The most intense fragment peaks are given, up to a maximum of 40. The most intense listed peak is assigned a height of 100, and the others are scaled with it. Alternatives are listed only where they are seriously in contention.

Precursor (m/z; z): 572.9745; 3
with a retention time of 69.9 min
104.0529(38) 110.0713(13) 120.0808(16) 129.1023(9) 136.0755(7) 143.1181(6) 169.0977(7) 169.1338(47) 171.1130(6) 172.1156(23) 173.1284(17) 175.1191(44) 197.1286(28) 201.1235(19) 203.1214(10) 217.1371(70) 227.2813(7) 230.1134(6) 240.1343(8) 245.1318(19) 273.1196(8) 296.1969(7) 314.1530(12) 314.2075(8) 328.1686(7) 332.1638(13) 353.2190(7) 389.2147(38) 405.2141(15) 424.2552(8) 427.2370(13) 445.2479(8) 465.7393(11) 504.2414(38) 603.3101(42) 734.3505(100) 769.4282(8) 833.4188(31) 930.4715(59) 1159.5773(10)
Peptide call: MISLLGATPVMVDVDR [99%]
Formula: C74H129N19O23S2
Intensity explained: 85%
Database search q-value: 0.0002
Measured neutral mass: 1715.902 Da
Cleavage: one end was not made by the enzyme
Residues whose order the peaks leave open: M1-I2, G6-T8, V14-D15
Peaks accounted for: 175.12 = y1+, 389.21 = y3+, 504.24 = y4+, 603.31 = y5+, 734.35 = y6+, 833.42 = y7+, 930.47 = y8+, 465.74 = y8++, 1159.58 = y11+, 245.13 = b2+, 332.16 = b3+, 445.25 = b4+, 273.12 = y2-NH3+, 314.15 = b3-H2O+, 427.24 = b4-H2O+, 769.43 = b8-H2O+, 217.14 = a2+, 143.12 = LG-CO internal, 169.13 = PV-CO internal, 171.11 = LG internal, 173.13 = IS-CO internal, 197.13 = PV internal, 201.12 = IS internal, 230.11 = GAT internal, 296.20 = ISL-H2O internal, 314.21 = ISL internal, 328.17 = PVM internal, 104.05 = imm. M

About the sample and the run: The proteins had been digested by trypsin. Fragmentation was done with HCD.